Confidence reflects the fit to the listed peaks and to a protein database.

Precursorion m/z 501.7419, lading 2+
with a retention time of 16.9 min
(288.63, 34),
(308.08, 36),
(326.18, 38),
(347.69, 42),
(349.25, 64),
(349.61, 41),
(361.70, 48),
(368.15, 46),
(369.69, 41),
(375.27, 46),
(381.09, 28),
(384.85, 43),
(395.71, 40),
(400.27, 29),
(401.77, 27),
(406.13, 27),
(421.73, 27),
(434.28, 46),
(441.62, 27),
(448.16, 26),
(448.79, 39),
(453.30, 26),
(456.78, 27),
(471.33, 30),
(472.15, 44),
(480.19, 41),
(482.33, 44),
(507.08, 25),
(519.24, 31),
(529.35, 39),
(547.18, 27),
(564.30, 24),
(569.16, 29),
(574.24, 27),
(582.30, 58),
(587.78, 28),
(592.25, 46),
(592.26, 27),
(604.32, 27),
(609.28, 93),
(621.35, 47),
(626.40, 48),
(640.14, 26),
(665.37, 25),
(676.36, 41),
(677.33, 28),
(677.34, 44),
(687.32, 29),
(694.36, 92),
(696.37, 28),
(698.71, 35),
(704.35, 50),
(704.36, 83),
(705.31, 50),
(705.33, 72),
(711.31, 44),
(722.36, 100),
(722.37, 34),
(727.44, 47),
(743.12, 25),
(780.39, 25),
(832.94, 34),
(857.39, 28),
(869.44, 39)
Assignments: b6 (609.28), b7 (722.36), b8 (869.44), y8-NH3 (857.39), b6-NH3 (592.25), b7-H2O (704.35), b7-NH3 (705.33), a7 (694.36)
Peptide call: QQHGTGLFD (strong)
Chemical formula: C43H63N13O15
Monoisotopic mass: 1001.4567 Da
Precursor error: +12.5 ppm
Share of listed intensity explained: 20%
Backbone bonds with an ion: 3 of 8
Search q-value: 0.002
Measured neutral mass: 1001.469 Da

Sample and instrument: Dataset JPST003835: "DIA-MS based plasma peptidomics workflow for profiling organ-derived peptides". Source species: Mus musculus. Sample conditions: material: liver; extract: endogenous peptide extract. Was there a digestion step? No, the peptides were measured without protease treatment. Which instrument? timsTOF HT.